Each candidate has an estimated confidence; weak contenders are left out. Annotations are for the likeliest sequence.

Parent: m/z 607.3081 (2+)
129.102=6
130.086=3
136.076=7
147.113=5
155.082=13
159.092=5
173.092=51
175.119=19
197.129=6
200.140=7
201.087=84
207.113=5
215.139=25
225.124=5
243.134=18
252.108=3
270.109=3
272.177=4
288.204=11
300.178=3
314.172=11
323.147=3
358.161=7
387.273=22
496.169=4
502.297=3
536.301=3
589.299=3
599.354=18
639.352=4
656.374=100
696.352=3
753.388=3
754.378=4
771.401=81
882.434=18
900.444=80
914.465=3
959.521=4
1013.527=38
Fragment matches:
155.082  internal GP
173.092  a2
175.119  y1
201.087  b2
215.139  internal EI-CO
225.124  internal EI-H2O
243.134  internal EI
270.109  internal DGP
288.204  y2
300.178  y5++
314.172  b3
358.161  internal IED
387.273  y3
502.297  y4
599.354  y5
639.352  y6-NH3
656.374  y6
753.388  y7-H2O
754.378  y7-NH3
771.401  y7
882.434  y8-H2O
900.444  y8
1013.527  y9
Sequence: AEIEDGPDVLR
Estimated probability: 0.99
Calculated monoisotopic mass: 1212.5986 Da
Precursor error: +2.5 ppm
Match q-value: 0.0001
Precursor neutral mass: 1212.602 Da
Stretches of unproven order: A1-E2

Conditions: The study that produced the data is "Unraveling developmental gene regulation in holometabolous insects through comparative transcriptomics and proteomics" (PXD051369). This one is from Bombyx mori. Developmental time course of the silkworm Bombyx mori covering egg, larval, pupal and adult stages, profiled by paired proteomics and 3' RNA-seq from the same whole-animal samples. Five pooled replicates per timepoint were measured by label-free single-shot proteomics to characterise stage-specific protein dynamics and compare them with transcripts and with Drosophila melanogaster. Sample conditions: material: whole animal; time: pupa, day 3 post-pupation; stage: pupa. enzyme=trypsin. Precursors were fragmented using HCD; instrument: Orbitrap Exploris 480.